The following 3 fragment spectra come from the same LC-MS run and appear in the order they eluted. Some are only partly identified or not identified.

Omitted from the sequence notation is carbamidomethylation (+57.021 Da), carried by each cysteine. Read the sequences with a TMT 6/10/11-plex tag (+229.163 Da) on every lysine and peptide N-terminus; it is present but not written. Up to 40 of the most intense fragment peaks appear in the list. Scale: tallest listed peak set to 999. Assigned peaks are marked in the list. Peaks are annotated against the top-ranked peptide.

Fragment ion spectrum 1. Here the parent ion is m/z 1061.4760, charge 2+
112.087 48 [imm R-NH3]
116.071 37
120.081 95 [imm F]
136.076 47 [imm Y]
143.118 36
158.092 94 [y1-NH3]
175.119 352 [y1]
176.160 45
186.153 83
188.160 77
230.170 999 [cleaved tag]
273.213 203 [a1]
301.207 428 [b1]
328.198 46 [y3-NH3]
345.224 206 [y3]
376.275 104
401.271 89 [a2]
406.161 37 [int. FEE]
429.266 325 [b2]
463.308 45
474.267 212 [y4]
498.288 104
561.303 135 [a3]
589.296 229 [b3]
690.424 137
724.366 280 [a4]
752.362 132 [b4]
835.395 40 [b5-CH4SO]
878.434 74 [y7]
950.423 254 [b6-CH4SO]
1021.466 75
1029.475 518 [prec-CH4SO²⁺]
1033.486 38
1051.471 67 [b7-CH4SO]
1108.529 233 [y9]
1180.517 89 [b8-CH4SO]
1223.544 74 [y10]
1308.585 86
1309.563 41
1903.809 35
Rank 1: AQCYM[+15.9949]DTEQFEEAVR (99%)

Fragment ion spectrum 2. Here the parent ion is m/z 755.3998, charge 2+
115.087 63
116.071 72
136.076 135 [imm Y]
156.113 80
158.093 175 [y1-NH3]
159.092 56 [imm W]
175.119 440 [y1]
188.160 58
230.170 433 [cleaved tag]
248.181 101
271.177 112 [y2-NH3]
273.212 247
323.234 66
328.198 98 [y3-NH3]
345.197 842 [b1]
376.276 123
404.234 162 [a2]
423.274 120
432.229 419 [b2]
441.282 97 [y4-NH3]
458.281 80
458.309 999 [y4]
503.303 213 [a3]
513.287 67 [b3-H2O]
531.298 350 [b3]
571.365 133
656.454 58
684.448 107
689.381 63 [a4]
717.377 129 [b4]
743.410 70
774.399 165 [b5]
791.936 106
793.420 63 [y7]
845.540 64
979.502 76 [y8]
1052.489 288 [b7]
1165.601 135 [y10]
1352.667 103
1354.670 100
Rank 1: DSVWGYDLGLR (99%)

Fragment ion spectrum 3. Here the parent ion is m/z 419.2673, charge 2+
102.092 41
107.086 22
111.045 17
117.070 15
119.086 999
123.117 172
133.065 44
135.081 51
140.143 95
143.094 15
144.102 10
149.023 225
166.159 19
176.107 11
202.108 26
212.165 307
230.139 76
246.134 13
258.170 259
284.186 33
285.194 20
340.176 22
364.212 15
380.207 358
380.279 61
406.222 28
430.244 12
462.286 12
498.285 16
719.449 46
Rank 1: none found

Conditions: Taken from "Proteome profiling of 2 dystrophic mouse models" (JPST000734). This sample is of Mus musculus origin. Experimental condition: strain: C57BL/6 background; material: tibialis anterior muscle; health: mixed: healthy and Duchenne muscular dystrophy models; time: 80 weeks of age; multiplexed genotypes: wild type, mdx, mdx52 (3 mice each); fraction: IEF fraction 19. Proteins were digested with trypsin. The fragmentation method was HCD, and the measurements were made on Q Exactive.